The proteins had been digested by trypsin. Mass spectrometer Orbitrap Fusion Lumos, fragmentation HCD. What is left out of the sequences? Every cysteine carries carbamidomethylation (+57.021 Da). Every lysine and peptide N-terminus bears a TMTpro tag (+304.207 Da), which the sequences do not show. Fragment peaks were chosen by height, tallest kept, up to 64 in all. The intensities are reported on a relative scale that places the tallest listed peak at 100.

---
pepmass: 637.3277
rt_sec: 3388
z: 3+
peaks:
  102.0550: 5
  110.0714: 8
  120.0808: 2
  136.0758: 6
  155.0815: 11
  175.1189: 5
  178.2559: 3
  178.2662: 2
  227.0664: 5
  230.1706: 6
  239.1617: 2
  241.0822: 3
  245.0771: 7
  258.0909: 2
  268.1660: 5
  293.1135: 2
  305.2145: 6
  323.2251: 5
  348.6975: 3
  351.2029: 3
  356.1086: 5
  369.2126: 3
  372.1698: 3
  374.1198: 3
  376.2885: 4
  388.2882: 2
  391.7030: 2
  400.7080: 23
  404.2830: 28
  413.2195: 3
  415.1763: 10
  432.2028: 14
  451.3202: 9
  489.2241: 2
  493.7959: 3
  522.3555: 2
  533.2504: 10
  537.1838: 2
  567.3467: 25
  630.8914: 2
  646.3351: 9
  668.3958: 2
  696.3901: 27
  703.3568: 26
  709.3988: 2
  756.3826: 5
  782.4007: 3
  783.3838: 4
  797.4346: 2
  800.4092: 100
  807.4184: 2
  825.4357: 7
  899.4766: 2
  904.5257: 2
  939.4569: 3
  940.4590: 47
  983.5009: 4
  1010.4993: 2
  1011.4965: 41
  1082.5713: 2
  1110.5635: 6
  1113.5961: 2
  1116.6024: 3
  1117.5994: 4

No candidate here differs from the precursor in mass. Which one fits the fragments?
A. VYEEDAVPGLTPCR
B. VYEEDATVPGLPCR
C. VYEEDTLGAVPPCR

Option A. Number of matched b and y ions: 15 for A, 9 for B and 8 for C.

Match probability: 99%
Interpreted peaks:
* 800.41 = y7
* 940.46 = b5
* 1011.50 = b6
* 404.28 = b1
* 696.39 = b3
* 703.36 = y6
* 567.35 = b2
* 400.71 = y7^2
* 432.20 = y3
* 155.08 = internal-PG
* 533.25 = y4
* 415.18 = y3-NH3
* 646.34 = y5
* 825.44 = b4
* 245.08 = internal-ED
* 305.21 = whole tag
* 1110.56 = b7
* 136.08 = Imm-Y
* 102.06 = Imm-E
* 175.12 = y1
* 268.17 = internal-AVP
* 227.07 = internal-ED-H2O
* 356.11 = internal-EED-H2O
* 783.38 = y7-NH3
* 376.29 = a1
* 983.50 = a6
* 374.12 = internal-EED
* 369.21 = internal-PGLT
* 782.40 = y7-H2O
* 258.09 = internal-PC
* 293.11 = internal-YE
* 391.70 = y7-H2O^2
* 1082.57 = a7
* 537.18 = internal-YEED
* 668.40 = a3
* 807.42 = b4-H2O
* 797.43 = a4
* 899.48 = y8